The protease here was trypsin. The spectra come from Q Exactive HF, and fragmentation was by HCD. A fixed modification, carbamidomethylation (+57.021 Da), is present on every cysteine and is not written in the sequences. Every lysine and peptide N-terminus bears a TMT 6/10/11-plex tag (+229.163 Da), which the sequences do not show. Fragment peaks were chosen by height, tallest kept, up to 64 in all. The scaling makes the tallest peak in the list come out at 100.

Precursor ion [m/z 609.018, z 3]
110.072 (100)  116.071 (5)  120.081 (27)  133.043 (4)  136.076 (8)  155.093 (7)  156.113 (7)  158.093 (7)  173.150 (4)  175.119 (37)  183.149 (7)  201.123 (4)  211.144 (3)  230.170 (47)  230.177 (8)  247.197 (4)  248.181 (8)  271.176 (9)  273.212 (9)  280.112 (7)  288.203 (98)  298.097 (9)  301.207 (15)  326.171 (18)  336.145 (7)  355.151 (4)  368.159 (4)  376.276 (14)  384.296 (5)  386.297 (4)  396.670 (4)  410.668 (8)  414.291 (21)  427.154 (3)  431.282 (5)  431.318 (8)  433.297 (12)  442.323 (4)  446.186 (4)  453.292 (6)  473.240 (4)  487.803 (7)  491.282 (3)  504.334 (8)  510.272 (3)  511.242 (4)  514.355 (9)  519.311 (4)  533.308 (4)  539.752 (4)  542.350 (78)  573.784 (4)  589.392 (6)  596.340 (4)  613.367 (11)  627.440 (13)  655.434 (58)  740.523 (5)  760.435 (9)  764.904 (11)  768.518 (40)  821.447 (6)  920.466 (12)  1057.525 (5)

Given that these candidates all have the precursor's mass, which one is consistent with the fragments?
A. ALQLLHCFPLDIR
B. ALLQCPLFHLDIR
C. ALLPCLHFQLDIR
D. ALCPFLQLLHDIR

Option A, ALQLLHCFPLDIR. Count of matched b and y ions: 13 for A, 5 for B, 4 for C and 4 for D.

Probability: 99%
Ion assignments:
immonium H	110.072
y2	288.203
b3	542.350
b4	655.434
tag ion	230.170
b5	768.518
y1	175.119
immonium F	120.081
b2	414.291
internal PLD	326.171
b1	301.207
a4	627.440
y7	920.466
y5	613.367
a3	514.355
y6	760.435
a1	273.212
internal HC	298.097
y2-NH3	271.176
y1-NH3	158.093
internal PL-CO	183.149
b6^2	453.292
y8	1057.525
a5	740.523
y5-NH3	596.340
a2	386.297
b7^2	533.308
immonium C(cam)	133.043
internal FPLD	473.240
internal PL	211.144